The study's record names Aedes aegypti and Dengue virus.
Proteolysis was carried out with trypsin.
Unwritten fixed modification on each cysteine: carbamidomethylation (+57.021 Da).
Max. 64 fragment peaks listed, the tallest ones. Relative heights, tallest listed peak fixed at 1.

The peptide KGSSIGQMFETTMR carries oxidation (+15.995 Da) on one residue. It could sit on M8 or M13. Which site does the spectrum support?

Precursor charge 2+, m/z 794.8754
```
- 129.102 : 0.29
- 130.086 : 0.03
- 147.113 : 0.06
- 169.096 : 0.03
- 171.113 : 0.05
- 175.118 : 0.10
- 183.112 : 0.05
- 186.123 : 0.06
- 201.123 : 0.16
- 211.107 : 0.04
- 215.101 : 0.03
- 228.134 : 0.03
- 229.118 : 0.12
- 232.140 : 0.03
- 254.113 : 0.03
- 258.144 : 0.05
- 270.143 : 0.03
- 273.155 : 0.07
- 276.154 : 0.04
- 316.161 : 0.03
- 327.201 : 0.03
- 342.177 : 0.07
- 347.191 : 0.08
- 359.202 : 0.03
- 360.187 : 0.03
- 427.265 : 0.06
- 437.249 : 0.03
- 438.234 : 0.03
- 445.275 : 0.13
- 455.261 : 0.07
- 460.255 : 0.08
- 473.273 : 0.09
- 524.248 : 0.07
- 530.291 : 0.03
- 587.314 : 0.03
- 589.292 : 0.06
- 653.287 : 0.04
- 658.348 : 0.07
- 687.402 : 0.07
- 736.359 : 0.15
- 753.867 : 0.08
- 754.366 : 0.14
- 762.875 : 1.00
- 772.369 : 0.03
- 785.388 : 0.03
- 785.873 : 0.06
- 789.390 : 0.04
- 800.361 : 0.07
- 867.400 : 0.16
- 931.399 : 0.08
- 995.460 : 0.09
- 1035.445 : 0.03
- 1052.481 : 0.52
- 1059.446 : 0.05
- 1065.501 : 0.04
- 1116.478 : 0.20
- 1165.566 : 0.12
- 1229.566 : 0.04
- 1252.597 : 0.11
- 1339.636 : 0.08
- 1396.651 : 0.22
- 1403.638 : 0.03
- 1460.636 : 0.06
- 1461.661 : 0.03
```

Fits M13, not M8: y4 at 524.248, y6 at 800.361 and b10 at 1065.501. The site is M13, that is, KGSSIGQMFETTM(ox)R.

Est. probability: 99%
What each peak is: 175.12 y1 +R, 524.25 y4 +TTM(ox), 653.29 y5 +E, 800.36 y6 +F, 931.40 y7 +M, 1059.45 y8 +Q, 1116.48 y9 +G, 1229.57 y10 +I, 1403.64 y12 +SS, 1460.64 y13 +G, 186.12 b2 +KG, 273.16 b3 +S, 360.19 b4 +S, 473.27 b5 +I, 530.29 b6 +G, 658.35 b7 +Q, 789.39 b8 +M, 1065.50 b10 +FE, 359.20 y3-64, 589.29 y5-64, 736.36 y6-64, 867.40 y7-64, 995.46 y8-64, 1052.48 y9-64, 1165.57 y10-64, 1252.60 y11-64, 1339.64 y12-64, 1396.65 y13-64, 169.10 b2-17, 342.18 b4-18, 455.26 b5-18, 772.37 b8-17, 445.28 a5, 762.88 precursor-64^2+, 785.87 precursor-18^2+, 258.14 SIG internal